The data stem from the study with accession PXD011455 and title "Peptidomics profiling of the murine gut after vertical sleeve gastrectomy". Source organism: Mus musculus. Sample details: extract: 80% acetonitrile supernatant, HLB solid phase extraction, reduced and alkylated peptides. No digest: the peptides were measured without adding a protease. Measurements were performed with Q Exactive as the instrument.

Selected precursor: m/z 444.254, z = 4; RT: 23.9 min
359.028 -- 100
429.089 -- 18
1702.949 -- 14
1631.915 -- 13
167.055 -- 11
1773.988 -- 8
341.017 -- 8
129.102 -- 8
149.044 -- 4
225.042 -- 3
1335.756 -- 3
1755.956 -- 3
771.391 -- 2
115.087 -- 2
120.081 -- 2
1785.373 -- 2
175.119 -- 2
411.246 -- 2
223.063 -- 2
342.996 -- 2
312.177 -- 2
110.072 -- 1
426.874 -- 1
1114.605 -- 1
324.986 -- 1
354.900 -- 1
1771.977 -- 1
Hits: {"AATRLFSKKSC[Carbamidomethyl]IVHR": "confident, 99%"}
Modified residues: carbamidomethylation on C11 | Formula: C77H132N26O20S | Monoisotopic mass: 1772.9832 Da | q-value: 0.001 | Protein match: Gastrokine-1 (Gkn1, Q9CR36) | Protein positions: 71-85
Assigned peaks: 110.072 = immonium H, 115.087 = a2, 120.081 = immonium F, 175.119 = y1, 312.177 = y2, 411.246 = y3, 771.391 = y6, 1114.605 = y9, 1631.915 = y13, 1702.949 = y14, 1773.988 = prec